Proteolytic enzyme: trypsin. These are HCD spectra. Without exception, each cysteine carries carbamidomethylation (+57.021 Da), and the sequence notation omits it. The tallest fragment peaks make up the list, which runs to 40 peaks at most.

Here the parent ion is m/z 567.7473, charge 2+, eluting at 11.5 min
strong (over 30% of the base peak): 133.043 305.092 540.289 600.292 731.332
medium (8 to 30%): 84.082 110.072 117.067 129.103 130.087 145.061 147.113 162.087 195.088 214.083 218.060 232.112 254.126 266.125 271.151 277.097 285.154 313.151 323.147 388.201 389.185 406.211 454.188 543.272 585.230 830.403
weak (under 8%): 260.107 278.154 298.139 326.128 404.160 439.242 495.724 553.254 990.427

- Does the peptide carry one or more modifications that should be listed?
  No, there is none to report.

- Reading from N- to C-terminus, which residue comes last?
  That is lysine (K).

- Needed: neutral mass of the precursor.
  Taking the proton mass 1.00728 off the m/z and then multiplying by 2 gives 1133.480 Da.

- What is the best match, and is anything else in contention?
  SGCVMGHQMK
Confidence: near certain, 99%
Runners-up: n/a

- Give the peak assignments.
  immonium K-NH3: 84.082
immonium H: 110.072
a2: 117.067
y1-H2O: 129.103
y1-NH3: 130.087
immonium C(cam): 133.043
b2: 145.061
y1: 147.113
internal GH: 195.088
internal GC: 218.060
internal CV-CO: 232.112
internal CV: 260.107
internal HQ: 266.125
a3: 277.097
y2: 278.154
b3: 305.092
internal GHQ: 323.147
internal MGH: 326.128
y3-H2O: 388.201
y3-NH3: 389.185
b4: 404.160
y3: 406.211
internal MGHQ: 454.188
y8^2: 495.724
y4: 543.272
y5: 600.292
y6: 731.332
y7: 830.403
y8: 990.427

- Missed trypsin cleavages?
  Count: 0.

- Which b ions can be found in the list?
  b2, b3 and b4.

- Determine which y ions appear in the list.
  y1, y2, y3, y4, y5, y6, y7 and y8.